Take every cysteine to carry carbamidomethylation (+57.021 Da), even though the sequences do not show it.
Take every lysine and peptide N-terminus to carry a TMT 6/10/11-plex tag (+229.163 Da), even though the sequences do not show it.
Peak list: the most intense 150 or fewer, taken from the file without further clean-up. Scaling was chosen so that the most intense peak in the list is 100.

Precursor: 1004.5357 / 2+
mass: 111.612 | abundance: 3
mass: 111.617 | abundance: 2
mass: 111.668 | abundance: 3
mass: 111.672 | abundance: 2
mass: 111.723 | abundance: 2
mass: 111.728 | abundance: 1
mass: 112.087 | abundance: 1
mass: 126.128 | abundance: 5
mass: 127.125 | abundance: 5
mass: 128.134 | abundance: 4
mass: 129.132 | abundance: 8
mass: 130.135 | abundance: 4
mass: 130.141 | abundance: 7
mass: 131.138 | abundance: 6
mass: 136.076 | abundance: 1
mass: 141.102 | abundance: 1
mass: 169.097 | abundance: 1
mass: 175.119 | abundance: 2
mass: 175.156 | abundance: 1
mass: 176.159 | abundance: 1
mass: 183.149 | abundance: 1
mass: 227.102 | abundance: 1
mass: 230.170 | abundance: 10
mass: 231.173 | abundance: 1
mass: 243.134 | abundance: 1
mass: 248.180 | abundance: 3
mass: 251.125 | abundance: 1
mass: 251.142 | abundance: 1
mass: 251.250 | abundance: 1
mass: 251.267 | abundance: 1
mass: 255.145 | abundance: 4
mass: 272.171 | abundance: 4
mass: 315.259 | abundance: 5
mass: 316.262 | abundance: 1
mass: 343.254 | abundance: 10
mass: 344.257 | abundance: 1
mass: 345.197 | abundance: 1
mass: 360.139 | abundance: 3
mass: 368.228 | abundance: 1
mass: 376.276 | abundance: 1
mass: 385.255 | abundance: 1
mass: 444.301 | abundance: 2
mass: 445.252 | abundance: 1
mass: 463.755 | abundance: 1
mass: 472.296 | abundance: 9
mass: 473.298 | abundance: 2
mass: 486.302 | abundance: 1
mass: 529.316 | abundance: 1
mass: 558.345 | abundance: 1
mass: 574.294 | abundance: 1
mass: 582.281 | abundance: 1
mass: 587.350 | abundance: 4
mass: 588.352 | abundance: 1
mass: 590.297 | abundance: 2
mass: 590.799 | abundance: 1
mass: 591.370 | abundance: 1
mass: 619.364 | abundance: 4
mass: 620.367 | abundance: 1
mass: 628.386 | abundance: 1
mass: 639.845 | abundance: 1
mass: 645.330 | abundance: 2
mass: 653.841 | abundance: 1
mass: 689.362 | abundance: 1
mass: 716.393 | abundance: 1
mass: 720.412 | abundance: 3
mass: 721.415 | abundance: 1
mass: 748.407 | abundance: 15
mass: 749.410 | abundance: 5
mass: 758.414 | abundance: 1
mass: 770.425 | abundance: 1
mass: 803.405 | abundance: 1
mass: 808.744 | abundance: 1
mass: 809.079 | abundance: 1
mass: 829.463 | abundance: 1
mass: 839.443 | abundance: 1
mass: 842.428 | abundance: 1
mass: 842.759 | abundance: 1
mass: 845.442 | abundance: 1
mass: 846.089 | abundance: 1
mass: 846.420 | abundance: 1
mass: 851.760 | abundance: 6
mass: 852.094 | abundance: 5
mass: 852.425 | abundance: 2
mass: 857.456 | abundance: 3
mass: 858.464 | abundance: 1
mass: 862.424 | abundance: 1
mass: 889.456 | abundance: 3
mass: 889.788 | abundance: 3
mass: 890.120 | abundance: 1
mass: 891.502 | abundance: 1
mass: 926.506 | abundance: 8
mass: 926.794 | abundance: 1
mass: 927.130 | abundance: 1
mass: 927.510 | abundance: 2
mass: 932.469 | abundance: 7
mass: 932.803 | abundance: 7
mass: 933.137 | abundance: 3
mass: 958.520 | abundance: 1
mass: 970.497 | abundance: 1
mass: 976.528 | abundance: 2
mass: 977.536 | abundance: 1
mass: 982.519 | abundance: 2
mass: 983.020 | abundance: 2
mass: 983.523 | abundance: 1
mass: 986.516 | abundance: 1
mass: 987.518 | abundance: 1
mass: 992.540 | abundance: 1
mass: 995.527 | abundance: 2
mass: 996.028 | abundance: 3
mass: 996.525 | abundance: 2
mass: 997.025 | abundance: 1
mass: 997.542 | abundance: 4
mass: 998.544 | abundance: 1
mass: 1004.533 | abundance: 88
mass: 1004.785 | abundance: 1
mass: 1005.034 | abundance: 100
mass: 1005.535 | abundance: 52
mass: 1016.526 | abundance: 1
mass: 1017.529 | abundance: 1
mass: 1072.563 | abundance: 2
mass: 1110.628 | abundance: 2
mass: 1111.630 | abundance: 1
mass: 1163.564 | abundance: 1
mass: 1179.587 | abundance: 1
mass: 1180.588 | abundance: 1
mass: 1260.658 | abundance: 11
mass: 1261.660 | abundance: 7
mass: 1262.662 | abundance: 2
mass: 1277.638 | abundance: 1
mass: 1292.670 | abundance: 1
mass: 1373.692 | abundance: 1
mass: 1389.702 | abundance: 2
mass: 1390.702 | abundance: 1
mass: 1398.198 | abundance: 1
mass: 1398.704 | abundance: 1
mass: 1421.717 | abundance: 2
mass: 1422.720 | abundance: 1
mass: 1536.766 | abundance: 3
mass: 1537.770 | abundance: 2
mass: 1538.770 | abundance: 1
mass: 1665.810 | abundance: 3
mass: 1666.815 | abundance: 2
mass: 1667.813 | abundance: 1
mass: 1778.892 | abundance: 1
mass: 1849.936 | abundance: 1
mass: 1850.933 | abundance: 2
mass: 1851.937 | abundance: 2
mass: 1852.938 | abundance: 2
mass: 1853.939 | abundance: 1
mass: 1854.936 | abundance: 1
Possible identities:
1. IEFEPGNYLETTLPR: secure
Chemical formula: C89[13C]4H143N20[15N]O28 | Monoisotopic mass: 2007.0516 Da | Share of listed intensity explained: 75% | Neutral mass: 2007.057 Da | Residues whose order the peaks leave open: P5-N7
Annotated peaks:
| m/z | ion |
|---|---|
| 112.087 | R-NH3 immonium |
| 126.128 | tag reporter |
| 127.125 | tag reporter |
| 128.134 | tag reporter |
| 129.132 | tag reporter |
| 130.135 | tag reporter |
| 130.141 | tag reporter |
| 131.138 | tag reporter |
| 136.076 | Y immonium |
| 175.119 | y1 |
| 227.102 | internal EP |
| 230.170 | whole tag |
| 231.173 | whole tag M+1 |
| 243.134 | internal LE |
| 255.145 | y2-NH3 |
| 272.171 | y2 |
| 315.259 | a1 |
| 316.262 | a1 M+1 |
| 343.254 | b1 |
| 344.257 | b1 M+1 |
| 368.228 | y3-NH3 |
| 385.255 | y3 |
| 444.301 | a2 |
| 472.296 | b2 |
| 473.298 | b2 M+1 |
| 486.302 | y4 |
| 587.350 | y5 |
| 588.352 | y5 M+1 |
| 591.370 | a3 |
| 619.364 | b3 |
| 620.367 | b3 M+1 |
| 716.393 | y6 |
| 720.412 | a4 |
| 721.415 | a4 M+1 |
| 748.407 | b4 |
| 749.410 | b4 M+1 |
| 992.540 | y8 |
| 995.527 | precursor-H2O 2+ |
| 996.028 | precursor-H2O 2+ M+1 |
| 996.525 | precursor-H2O 2+ M+2 |
| 997.025 | precursor-H2O 2+ M+3 |
| 1004.533 | precursor 2+ |
| 1005.034 | precursor 2+ M+1 |
| 1005.535 | precursor 2+ M+2 |
| 1016.526 | b7 |
| 1017.529 | b7 M+1 |
| 1179.587 | b8 |
| 1180.588 | b8 M+1 |
| 1260.658 | y11 |
| 1261.660 | y11 M+1 |
| 1262.662 | y11 M+2 |
| 1292.670 | b9 |
| 1389.702 | y12 |
| 1390.702 | y12 M+1 |
| 1421.717 | b10 |
| 1422.720 | b10 M+1 |
| 1536.766 | y13 |
| 1537.770 | y13 M+1 |
| 1538.770 | y13 M+2 |
| 1665.810 | y14 |
| 1666.815 | y14 M+1 |
| 1667.813 | y14 M+2 |

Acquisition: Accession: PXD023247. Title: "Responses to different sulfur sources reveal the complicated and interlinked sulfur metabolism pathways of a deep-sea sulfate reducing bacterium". The biological source of the sample is Oceanidesulfovibrio marinus. Digestion was done with trypsin. For these measurements the instrument was Q Exactive Plus and fragmentation was done by HCD.